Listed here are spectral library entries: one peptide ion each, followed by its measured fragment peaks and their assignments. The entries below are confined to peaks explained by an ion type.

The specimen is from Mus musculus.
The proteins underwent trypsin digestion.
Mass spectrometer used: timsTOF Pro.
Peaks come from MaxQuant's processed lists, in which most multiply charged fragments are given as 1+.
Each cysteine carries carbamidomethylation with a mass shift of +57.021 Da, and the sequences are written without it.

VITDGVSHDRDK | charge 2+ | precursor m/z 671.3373
457.2264(13) "y8++"
486.2491(11) "b5"
515.2479(11) "y4-H2O"
533.2601(12) "y4"
565.2640(100) "y10++"
652.3210(7) "y5-H2O"
757.3545(63) "y6"
856.4151(9) "y7"
913.4443(33) "y8"
1028.4559(10) "y9"
1112.5029(4) "y10-NH3"
1129.5212(74) "y10"
ID confidence: almost certain, 99%

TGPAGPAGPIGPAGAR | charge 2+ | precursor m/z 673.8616
366.1769(17) "b5-H2O"
384.1845(10) "b5"
433.7456(6) "y10++"
493.2729(10) "PAGPIG internal"
502.2769(6) "y12-NH3++"
528.2917(20) "y6"
534.2641(13) "b7-H2O"
552.2751(7) "b7"
591.2843(14) "b8-H2O"
609.3062(11) "b8"
664.8650(8) "prec-H2O++"
721.3998(6) "y8-NH3"
738.4286(39) "y8"
795.4500(40) "y9"
866.4903(13) "y10"
963.5323(100) "y11"
1020.5587(92) "y12"
1091.5880(16) "y13"
1188.6464(37) "y14"
1245.6671(19) "y15"
ID confidence: almost certain, 99%

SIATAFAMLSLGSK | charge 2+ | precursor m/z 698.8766
291.1633(10) "y3"
391.1954(8) "ATAF internal"
403.7227(14) "y8++"
404.2509(13) "y4"
491.2782(23) "y5"
604.3615(33) "y6"
735.4025(48) "y7"
806.4427(100) "y8"
953.5195(73) "y9"
1006.5201(18) "y10-H2O"
1024.5448(60) "y10"
1125.6136(33) "y11"
1196.6514(18) "y12"
ID confidence: almost certain, 99%

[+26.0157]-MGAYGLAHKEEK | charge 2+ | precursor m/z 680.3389
286.1211(52) "b3"
405.1959(30) "y3"
506.2107(44) "b5"
516.2668(10) "y4-NH3"
533.2965(36) "y4"
619.2886(11) "b6"
670.3520(18) "y5"
741.3837(25) "y6"
854.4803(17) "y7"
911.4919(31) "y8"
912.4969(34) "y8 M+1"
1145.5903(32) "y10"
1202.6210(11) "y11"
1359.6670(100) "prec"
ID confidence: highly likely, 90%

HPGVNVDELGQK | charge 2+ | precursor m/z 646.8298
271.1379(17) "GVN internal"
332.1877(64) "y3"
445.2749(14) "y4"
487.2408(11) "b5-H2O"
569.7899(19) "y11-NH3++"
582.2830(39) "PGVNVD internal"
689.3414(28) "y6"
701.3352(28) "b7-H2O"
719.3470(19) "b7"
830.3942(100) "b8-H2O"
885.4173(24) "y8-NH3"
902.4568(22) "y8"
961.4721(39) "b9"
1000.4706(25) "b10-H2O"
1001.5294(17) "y9"
1041.5090(14) "y10-NH3"
1058.5328(12) "y10"
1128.5476(11) "b11-H2O"
1138.5677(22) "y11-NH3"
1155.5911(83) "y11"
ID confidence: almost certain, 99%